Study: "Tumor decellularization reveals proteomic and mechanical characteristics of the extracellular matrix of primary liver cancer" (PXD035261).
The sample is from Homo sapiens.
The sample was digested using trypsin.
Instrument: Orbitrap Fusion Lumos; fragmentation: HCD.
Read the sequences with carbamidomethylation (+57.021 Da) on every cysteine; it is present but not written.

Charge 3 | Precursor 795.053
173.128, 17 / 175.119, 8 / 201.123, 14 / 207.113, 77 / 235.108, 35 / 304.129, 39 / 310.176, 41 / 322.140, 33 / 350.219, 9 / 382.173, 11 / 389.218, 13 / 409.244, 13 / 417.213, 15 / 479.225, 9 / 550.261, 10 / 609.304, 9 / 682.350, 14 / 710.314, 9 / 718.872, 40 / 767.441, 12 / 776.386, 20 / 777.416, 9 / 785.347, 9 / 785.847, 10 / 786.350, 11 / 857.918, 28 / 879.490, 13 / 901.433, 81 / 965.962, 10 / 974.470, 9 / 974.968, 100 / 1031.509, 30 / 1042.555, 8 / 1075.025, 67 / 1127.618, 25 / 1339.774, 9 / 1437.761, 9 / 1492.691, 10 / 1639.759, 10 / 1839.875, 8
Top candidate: AYSLFSYN(deam)TQGRDN(deam)ELLVYK
Match probability: 80%
Competing matches: AYSLFSYN(deam)TQ(deam)GRDNELLVYK (15%)
Same sequence; the site is what is uncertain.
Fragment assignments, assuming the first: y16++ (974.968) | y15++ (901.433) | a2 (207.113) | y18++ (1075.025) | y2 (310.176) | y12++ (718.872) | b3-H2O (304.129) | b2 (235.108) | b3 (322.140) | y17++ (1031.509) | y14++ (857.918) | y13++ (776.386) | int(SL-CO) (173.128) | b4-H2O (417.213) | int(SL) (201.123) | y3 (409.244) | y7 (879.490) | y16-H2O++ (965.962)